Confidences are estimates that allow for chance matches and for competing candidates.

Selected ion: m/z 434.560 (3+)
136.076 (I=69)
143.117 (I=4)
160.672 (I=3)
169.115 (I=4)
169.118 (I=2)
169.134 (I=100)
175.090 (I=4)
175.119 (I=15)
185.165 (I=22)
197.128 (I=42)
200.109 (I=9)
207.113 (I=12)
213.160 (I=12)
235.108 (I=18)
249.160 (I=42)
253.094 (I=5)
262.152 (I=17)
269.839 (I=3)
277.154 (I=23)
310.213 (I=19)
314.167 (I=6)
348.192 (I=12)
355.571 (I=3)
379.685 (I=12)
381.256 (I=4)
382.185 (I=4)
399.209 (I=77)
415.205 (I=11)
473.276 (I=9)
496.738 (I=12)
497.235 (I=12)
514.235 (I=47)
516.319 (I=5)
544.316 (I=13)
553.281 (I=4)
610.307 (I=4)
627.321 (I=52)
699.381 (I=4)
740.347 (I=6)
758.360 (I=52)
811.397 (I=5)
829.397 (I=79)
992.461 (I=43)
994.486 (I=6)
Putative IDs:
- PVLYAMLDHSR, 99%
Chemical formula: C58H92N16O16S
Matched intensity: 95%
Cleavages seen: 9 of 10
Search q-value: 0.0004
Taxon: Mus musculus
Termini: one end was not made by the enzyme
Annotation:
136.076 (I=69) = Imm-Y
143.117 (I=4) = unknown
160.672 (I=3) = unknown
169.115 (I=4) = unknown
169.118 (I=2) = unknown
169.134 (I=100) = a2
175.090 (I=4) = unknown
175.119 (I=15) = y1
185.165 (I=22) = int(VL-CO)
197.128 (I=42) = b2
200.109 (I=9) = y3(2+)
207.113 (I=12) = int(YA-CO)
213.160 (I=12) = int(VL)
235.108 (I=18) = int(YA)
249.160 (I=42) = int(LY-CO)
253.094 (I=5) = int(DH)
262.152 (I=17) = y2
269.839 (I=3) = unknown
277.154 (I=23) = int(LY)
310.213 (I=19) = b3
314.167 (I=6) = y5(2+)
348.192 (I=12) = int(LYA)
355.571 (I=3) = unknown
379.685 (I=12) = y6(2+)
381.256 (I=4) = unknown
382.185 (I=4) = y3-NH3
399.209 (I=77) = y3
415.205 (I=11) = y7(2+)
473.276 (I=9) = b4
496.738 (I=12) = y8(2+)
497.235 (I=12) = y8(2+) 13C
514.235 (I=47) = y4
516.319 (I=5) = a5
544.316 (I=13) = b5
553.281 (I=4) = y9(2+)
610.307 (I=4) = unknown
627.321 (I=52) = y5
699.381 (I=4) = unknown
740.347 (I=6) = y6-H2O
758.360 (I=52) = y6
811.397 (I=5) = y7-H2O
829.397 (I=79) = y7
992.461 (I=43) = y8
994.486 (I=6) = unknown

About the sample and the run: The sample is from Mus musculus. Proteins were subjected to digestion with trypsin. Mass spectrometer: Orbitrap Exploris 480. Fragmentation method: HCD.